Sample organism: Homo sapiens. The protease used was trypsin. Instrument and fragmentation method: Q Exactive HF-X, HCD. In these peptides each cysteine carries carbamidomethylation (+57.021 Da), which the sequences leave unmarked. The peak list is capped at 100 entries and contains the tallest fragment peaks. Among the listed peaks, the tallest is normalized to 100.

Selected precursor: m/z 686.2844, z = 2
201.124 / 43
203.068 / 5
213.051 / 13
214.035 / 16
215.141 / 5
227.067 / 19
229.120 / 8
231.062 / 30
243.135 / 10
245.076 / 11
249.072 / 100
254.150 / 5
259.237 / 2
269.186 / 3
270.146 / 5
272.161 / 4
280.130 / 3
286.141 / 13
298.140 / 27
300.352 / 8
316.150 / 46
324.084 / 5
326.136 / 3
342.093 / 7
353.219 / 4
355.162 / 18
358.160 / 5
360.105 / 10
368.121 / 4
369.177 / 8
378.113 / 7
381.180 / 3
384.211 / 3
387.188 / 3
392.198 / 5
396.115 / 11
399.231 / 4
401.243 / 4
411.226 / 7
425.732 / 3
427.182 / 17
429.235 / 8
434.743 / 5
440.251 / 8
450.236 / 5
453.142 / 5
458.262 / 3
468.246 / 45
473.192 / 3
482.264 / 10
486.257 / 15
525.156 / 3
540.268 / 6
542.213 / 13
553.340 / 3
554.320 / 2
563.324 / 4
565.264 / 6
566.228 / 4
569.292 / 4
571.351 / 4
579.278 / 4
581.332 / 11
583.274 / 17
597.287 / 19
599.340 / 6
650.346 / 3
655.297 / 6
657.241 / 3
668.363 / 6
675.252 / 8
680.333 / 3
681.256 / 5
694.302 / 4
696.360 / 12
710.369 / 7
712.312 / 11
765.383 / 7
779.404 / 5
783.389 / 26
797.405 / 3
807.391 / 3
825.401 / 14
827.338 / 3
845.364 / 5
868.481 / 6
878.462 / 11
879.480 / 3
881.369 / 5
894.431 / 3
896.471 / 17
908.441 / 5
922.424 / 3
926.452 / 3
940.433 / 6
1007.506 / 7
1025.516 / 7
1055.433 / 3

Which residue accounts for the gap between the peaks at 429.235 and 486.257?
The gap comes to 57.022. The residue that fits is glycine (G), residue mass 57.021.

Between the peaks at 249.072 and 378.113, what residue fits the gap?
The two peaks differ by 129.041; this matches glutamate (E), residue mass 129.043.

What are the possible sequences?
TVDLGIS[+79.9663]DLEDD
Reliability: 0.99

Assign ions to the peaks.
201.124 b2
215.141 LE-CO internal
227.067 ED-H2O internal
229.120 DL internal
231.062 y2-H2O
243.135 LE internal
245.076 ED internal
249.072 y2
286.141 DLG internal
298.140 b3-H2O
316.150 b3
358.160 DLE internal
360.105 y3-H2O
378.113 y3
396.115 IS[+79.9663]D internal
401.243 a4
411.226 b4-H2O
429.235 b4
453.142 GIS[+79.9663]D internal
458.262 a5
468.246 b5-H2O
473.192 y4-H2O
486.257 b5
581.332 b6-H2O
599.340 b6
668.363 b7-H3PO4
675.252 y6-H3PO4
783.389 b8-H3PO4
881.369 b8
896.471 b9-H3PO4
1025.516 b10-H3PO4

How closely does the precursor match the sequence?
The m/z calculates to 686.2818, so the error is +3.8 ppm.

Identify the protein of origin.
ATP-dependent RNA helicase DDX55 (DDX55, Q8NHQ9), residues 588 to 599.

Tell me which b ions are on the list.
b2, b3, b4, b5, b6 and b8.